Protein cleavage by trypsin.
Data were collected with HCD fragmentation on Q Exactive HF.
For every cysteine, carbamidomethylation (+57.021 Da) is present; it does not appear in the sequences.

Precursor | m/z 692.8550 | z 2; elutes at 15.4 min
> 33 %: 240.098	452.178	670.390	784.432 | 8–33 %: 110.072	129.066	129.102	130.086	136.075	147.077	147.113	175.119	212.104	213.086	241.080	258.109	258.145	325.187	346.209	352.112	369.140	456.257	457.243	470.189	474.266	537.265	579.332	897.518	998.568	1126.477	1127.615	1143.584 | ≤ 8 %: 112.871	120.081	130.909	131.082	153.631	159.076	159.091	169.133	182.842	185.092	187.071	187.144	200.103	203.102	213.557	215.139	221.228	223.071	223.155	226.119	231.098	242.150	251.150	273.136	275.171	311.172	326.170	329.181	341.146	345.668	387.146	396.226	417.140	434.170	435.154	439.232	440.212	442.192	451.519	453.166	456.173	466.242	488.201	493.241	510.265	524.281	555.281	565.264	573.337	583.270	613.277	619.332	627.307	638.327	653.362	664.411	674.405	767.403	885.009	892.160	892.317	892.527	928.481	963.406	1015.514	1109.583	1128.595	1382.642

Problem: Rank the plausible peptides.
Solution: EQETINPVQAQK (very high, 99%)

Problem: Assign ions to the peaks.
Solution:
  670.390 y6
  784.432 y7
  240.098 b2-18
  470.189 b4-18
  1127.615 y10
  998.568 y9
  474.266 y4
  346.209 y3
  897.518 y8
  258.109 b2
  129.102 y1-18
  369.140 b3-18
  325.187 int. INP
  147.113 y1
  212.104 int. NP
  213.086 int. ET-18
  457.243 y4-17
  241.080 b2-17
  258.145 y2-17
  456.257 y4-18
  130.086 y1-17
  767.403 y7-17
  275.171 y2
  653.362 y6-17
  329.181 y3-17
  187.144 int. TI-28
  439.232 int. NPVQ
  396.226 int. PVQA
  311.172 int. NPV
  215.139 int. TI
  524.281 int. PVQAQ
  231.098 int. ET
  573.337 y5
  203.102 int. ET-28
  583.270 b5-18
  200.103 int. QA
  619.332 y11-18(2+)
  488.201 b4

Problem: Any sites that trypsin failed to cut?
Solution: Zero.